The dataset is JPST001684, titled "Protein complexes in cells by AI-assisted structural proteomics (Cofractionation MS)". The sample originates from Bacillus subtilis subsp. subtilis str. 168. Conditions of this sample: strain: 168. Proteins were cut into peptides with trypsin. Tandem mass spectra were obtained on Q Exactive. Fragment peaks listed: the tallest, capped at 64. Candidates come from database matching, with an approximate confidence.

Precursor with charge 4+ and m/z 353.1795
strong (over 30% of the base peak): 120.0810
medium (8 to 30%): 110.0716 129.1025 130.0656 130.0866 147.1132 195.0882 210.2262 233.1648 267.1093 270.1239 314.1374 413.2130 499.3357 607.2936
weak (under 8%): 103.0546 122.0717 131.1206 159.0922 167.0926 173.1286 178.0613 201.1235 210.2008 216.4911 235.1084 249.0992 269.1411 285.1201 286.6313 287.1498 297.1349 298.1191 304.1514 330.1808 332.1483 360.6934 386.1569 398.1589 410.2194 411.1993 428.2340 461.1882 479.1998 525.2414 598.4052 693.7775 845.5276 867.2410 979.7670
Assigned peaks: 120.0810 is immonium F, 110.0716 is immonium H, 129.1025 is y1-H2O, 130.0656 is y2-NH3^2, 413.2130 is y3, 195.0882 is GH internal, 607.2936 is y5, 130.0866 is y1-NH3, 267.1093 is HE internal, 147.1132 is y1, 167.0926 is GH-CO internal, 297.1349 is b2-H2O, 525.2414 is b4-H2O, 287.1498 is a2, 298.1191 is b2-NH3, 304.1514 is y5^2, 159.0922 is immonium W, 410.2194 is b3-H2O, 428.2340 is b3, 461.1882 is GHHE internal, 249.0992 is HE-H2O internal, 332.1483 is GHH internal, 360.6934 is y6^2, 411.1993 is b3-NH3
Best hit: QWIDFIGHHEK (99%)
Modified residues: none
Precursor error: +0.1 ppm
Explained intensity: 68%
Bonds covered: 5 of 10
From protein: Uncharacterized protein YuaE (yuaE, O32078)
Location: 136-146
Protein's organism: Bacillus subtilis
Order not fixed by the main ion series: Q1-I3, D4-F5, G7-H8, H9-E10